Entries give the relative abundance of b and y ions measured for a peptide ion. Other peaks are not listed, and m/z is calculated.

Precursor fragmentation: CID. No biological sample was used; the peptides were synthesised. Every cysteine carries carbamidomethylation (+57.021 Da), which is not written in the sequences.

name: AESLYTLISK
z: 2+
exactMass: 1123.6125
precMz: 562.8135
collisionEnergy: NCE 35
mass: [201.087, 234.145, 288.119, 347.229, 362.716, 401.203, 419.258, 460.313, 462.774, 527.295, 665.314, 724.424, 778.398, 837.508, 891.482, 924.540, 978.514, 1053.583]
rel: [269, 143, 95, 129, 1, 102, 1, 97, 72, 26, 50, 607, 67, 145, 128, 1000, 28, 2]
ann: ["b2", "y2", "b3", "y3", "y6^2", "b4", "y7^2", "y4", "y8^2", "y9^2", "b6", "y6", "b7", "y7", "b8", "y8", "b9", "y9"]

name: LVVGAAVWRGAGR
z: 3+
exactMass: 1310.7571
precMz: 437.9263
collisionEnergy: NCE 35
mass: [175.119, 213.160, 232.140, 258.654, 303.178, 312.228, 351.693, 360.199, 369.250, 401.228, 472.265, 476.790, 500.775, 505.301, 511.324, 516.300, 550.310, 599.844, 610.392, 702.379, 796.472]
rel: [1, 107, 1, 1, 1, 17, 6, 7, 3, 5, 12, 13, 96, 1, 9, 1, 1000, 14, 1, 1, 1]
ann: ["y1", "b2", "y2", "y5^2", "y3", "b3", "y6^2", "y4", "b4", "y7^2", "y9^2", "b9^2", "y10^2", "b10^2", "b6", "y5", "y11^2", "y12^2", "b7", "y6", "b8"]

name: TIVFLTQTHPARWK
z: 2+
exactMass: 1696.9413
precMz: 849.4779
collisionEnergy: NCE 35
mass: [314.207, 333.192, 448.248, 461.276, 489.293, 512.278, 521.290, 560.330, 562.802, 574.360, 605.335, 619.344, 657.383, 675.408, 683.385, 692.878, 742.412, 776.425, 794.442, 798.954, 803.466, 895.490, 904.514, 1023.548, 1041.573, 1124.596, 1138.625, 1209.663, 1237.680, 1365.764, 1384.748, 1483.817, 1551.843]
rel: [67, 71, 5, 70, 79, 20, 3, 35, 34, 54, 12, 73, 1000, 53, 342, 266, 353, 255, 394, 26, 27, 272, 86, 412, 230, 367, 15, 70, 115, 120, 83, 27, 6]
ann: ["b3", "y2", "y7^2", "b4", "y3", "y8^2", "b9^2", "y4", "y9^2", "b5", "b11^2", "y10^2", "y5", "b6", "b12^2", "y11^2", "y12^2", "b13^2", "y6", "y13^2", "b7", "y7", "b8", "y8", "b9", "y9", "b10", "b11", "y10", "b12", "y11", "y12", "b13"]

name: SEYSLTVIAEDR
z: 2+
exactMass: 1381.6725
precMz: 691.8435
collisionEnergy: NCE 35
mass: [217.082, 290.146, 351.693, 380.145, 402.217, 419.188, 458.759, 467.177, 490.226, 502.275, 580.261, 583.806, 603.310, 648.328, 681.309, 702.378, 780.377, 803.426, 893.461, 916.510, 964.499, 1003.542, 1093.541, 1166.605, 1208.568, 1295.648]
rel: [50, 113, 2, 89, 9, 360, 3, 44, 771, 3, 163, 286, 1000, 60, 133, 399, 204, 928, 291, 164, 219, 306, 66, 256, 32, 1]
ann: ["b2", "y2", "y6^2", "b3", "y7^2", "y3", "y8^2", "b4", "y4", "y9^2", "b5", "y10^2", "y5", "y11^2", "b6", "y6", "b7", "y7", "b8", "y8", "b9", "y9", "b10", "y10", "b11", "y11"]

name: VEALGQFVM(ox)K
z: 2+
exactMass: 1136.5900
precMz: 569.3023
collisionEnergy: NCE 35
mass: [229.118, 294.148, 300.155, 334.675, 363.186, 393.217, 413.239, 455.247, 470.261, 519.768, 540.285, 598.320, 668.344, 725.365, 745.388, 838.449, 844.456, 909.486, 991.492, 1038.529]
rel: [329, 87, 382, 1, 5, 77, 188, 202, 84, 59, 206, 93, 102, 1000, 60, 308, 87, 788, 193, 16]
ann: ["b2", "y2", "b3", "y5^2", "y6^2", "y3", "b4", "y8^2", "b5", "y9^2", "y4", "b6", "y5", "y6", "b7", "y7", "b8", "y8", "b9", "y9"]

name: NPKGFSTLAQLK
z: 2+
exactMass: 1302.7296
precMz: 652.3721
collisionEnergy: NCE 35
mass: [212.103, 260.197, 316.164, 340.198, 388.255, 397.219, 423.229, 454.266, 458.748, 459.293, 522.777, 544.288, 546.824, 572.377, 579.319, 595.351, 631.320, 673.424, 732.367, 760.456, 845.452, 907.525, 916.489, 964.546, 1044.547, 1092.641, 1157.631, 1189.694]
rel: [9, 20, 1, 24, 15, 16, 19, 3, 9, 48, 34, 32, 1000, 40, 20, 224, 92, 25, 14, 62, 26, 74, 25, 405, 37, 38, 30, 1]
ann: ["b2", "y2", "b6^2", "b3", "y3", "b4", "b8^2", "y8^2", "b9^2", "y4", "b10^2", "b5", "y10^2", "y5", "b11^2", "y11^2", "b6", "y6", "b7", "y7", "b8", "y8", "b9", "y9", "b10", "y10", "b11", "y11"]